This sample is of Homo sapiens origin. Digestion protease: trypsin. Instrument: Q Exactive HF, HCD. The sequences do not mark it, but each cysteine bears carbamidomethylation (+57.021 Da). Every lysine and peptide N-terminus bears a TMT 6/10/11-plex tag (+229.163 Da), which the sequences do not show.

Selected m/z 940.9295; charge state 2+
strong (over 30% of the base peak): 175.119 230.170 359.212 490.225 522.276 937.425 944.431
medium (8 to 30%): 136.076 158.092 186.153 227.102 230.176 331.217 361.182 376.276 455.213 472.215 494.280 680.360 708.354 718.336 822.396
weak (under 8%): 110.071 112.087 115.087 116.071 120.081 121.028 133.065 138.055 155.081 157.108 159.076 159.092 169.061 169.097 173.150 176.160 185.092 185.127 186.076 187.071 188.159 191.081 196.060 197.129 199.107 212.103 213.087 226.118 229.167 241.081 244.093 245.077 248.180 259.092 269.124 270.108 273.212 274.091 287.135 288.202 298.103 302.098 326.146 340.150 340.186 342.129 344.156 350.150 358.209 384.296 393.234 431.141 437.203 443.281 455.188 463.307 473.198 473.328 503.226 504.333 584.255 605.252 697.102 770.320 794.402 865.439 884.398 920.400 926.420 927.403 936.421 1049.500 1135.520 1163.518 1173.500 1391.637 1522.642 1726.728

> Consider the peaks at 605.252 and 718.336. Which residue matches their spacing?
Between the peaks lies a gap of 113.084, matching leucine or isoleucine (L/I), for which the residue mass is 113.084.

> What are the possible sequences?
EYWNDPELDEGER
Posterior probability: 99%
Close rivals: -

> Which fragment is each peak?
112.09 is R-NH3 immonium; 136.08 is Y immonium; 157.11 is y1-H2O; 158.09 is y1-NH3; 159.08 is int(EG-CO); 159.09 is W immonium; 169.06 is int(EG-H2O); 175.12 is y1; 185.09 is int(DP-CO); 187.07 is int(EG); 199.11 is int(PE-CO); 213.09 is int(DP); 227.10 is int(PE); 230.17 is cleaved tag; 245.08 is int(DE); 287.14 is y2-NH3; 302.10 is int(DEG); 331.22 is a1; 340.19 is int(PEL); 342.13 is int(DPE); 344.16 is y3-NH3; 350.15 is int(YW); 359.21 is b1; 361.18 is y3; 431.14 is int(DEGE); 455.21 is int(DPEL); 472.22 is y4-H2O; 473.20 is y4-NH3; 490.23 is y4; 494.28 is a2; 522.28 is b2; 584.26 is int(PELDE); 605.25 is y5; 680.36 is a3; 708.35 is b3; 718.34 is y6; 794.40 is a4; 822.40 is b4; 920.40 is b5-NH3; 926.42 is y8-H2O; 927.40 is y8-NH3; 937.43 is b5; 944.43 is y8; 1135.52 is a7; 1163.52 is b7; 1173.50 is y10; 1391.64 is b9; 1522.64 is y12

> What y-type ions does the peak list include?
y1, y3, y4, y5, y6, y8, y10 and y12.

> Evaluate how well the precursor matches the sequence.
Referenced to the computed m/z of 940.9286, the error is +0.9 ppm.